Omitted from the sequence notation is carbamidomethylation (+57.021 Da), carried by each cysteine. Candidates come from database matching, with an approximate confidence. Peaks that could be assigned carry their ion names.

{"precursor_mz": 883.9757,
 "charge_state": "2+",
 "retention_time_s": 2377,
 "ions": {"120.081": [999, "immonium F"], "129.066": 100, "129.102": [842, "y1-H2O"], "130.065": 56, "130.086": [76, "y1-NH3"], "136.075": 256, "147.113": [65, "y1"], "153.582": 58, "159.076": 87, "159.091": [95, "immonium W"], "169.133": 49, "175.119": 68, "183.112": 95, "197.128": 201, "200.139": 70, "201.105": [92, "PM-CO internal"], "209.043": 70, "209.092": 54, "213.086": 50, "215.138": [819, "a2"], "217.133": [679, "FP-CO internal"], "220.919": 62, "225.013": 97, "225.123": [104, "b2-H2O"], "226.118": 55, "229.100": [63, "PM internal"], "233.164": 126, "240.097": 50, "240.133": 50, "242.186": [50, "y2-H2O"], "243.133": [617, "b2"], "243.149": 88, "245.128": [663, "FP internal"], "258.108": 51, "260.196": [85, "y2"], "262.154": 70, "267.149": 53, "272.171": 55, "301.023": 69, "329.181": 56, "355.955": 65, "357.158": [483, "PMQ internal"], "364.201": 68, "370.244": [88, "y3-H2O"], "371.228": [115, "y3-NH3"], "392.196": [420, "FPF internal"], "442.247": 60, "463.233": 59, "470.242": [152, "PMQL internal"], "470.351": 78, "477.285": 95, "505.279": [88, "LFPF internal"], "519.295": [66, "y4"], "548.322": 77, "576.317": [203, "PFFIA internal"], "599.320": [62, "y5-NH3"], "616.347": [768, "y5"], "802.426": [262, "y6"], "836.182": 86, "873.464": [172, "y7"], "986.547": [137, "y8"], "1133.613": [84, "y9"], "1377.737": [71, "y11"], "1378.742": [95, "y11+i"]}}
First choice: ELFPFFIAWPMQLK - 90%
Molecular formula: C90H127N17O18S; Bond coverage: 10 of 13; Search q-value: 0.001; Order not shown by the fragments: E1-L2, P4-F5, M11-Q12

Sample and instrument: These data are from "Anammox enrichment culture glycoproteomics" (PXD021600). The study covers Candidatus Kuenenia stuttgartensis and Candidatus Brocadia sapporoensis. Sample conditions: material: enrichment culture biomass. Digested with trypsin. The instrument was Q Exactive, and the fragmentation method was HCD.